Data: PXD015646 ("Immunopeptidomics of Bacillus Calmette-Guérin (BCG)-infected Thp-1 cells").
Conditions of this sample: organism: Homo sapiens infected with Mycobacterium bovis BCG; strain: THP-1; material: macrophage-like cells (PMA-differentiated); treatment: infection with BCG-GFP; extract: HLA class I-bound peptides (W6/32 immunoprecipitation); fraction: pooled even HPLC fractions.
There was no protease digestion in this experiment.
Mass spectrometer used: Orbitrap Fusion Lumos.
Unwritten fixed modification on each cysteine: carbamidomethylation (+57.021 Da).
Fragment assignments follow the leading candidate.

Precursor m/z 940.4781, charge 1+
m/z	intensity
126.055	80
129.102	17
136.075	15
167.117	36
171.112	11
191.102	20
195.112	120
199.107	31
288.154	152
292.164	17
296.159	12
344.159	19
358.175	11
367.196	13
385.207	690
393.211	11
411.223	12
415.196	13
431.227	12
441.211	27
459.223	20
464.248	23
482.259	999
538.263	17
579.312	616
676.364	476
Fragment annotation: {"482.259": "y5+", "385.207": "y4+", "579.312": "y6+", "676.364": "y7+", "288.154": "y3+", "195.112": "int(PP)", "167.117": "int(PP-CO)", "199.107": "int(TP)", "441.211": "b4-H2O+", "464.248": "y5-H2O+", "191.102": "y2+", "459.223": "b4+", "292.164": "int(PPP)", "538.263": "b5-H2O+", "136.075": "Imm-Y", "367.196": "y4-H2O+", "296.159": "int(TPP)", "431.227": "a4+", "393.211": "int(TPPP)", "171.112": "int(TP-CO)"}
Possible peptides: {"YTPPPPPTA": "99%"}
Modifications: none; Elemental formula: C45H65N9O13; Theoretical neutral mass: 939.4702 Da; Precursor error: +0.7 ppm; Explained intensity: 96%; Cleavages seen: 6 of 8; Source protein: Heterogeneous nuclear ribonucleoprotein U-like protein 1 (HNRNPUL1, Q9BUJ2); Position in protein: 797-805; Order taken from the database: Y1-T2, T8-A9